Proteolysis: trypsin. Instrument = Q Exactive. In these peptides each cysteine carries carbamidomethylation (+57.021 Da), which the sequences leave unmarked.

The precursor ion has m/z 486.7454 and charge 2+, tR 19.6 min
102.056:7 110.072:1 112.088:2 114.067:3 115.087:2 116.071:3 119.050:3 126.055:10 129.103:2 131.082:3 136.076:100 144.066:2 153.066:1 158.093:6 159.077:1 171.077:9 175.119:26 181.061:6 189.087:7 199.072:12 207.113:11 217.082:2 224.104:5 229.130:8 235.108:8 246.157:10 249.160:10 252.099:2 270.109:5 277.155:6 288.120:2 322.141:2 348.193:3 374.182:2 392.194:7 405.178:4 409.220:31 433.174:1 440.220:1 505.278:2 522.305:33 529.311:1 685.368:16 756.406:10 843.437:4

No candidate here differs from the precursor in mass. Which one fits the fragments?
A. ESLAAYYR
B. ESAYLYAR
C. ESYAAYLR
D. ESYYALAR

The answer is B.

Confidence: 99%
Identified fragments: 102.056 is a1+, 112.088 is immonium R-NH3, 131.082 is internal-SA-CO, 136.076 is immonium Y, 158.093 is y1-NH3+, 159.077 is internal-SA, 175.119 is y1+, 189.087 is a2+, 199.072 is b2-H2O+, 207.113 is internal-AY-CO, 217.082 is b2+, 229.130 is y2-NH3+, 235.108 is internal-AY, 246.157 is y2+, 249.160 is internal-YL-CO, 270.109 is b3-H2O+, 277.155 is internal-YL, 288.120 is b3+, 322.141 is internal-SAY, 348.193 is internal-AYL, 392.194 is y3-NH3+, 409.220 is y3+, 433.174 is b4-H2O+, 440.220 is internal-YLY, 505.278 is y4-NH3+, 522.305 is y4+, 685.368 is y5+, 756.406 is y6+, 843.437 is y7+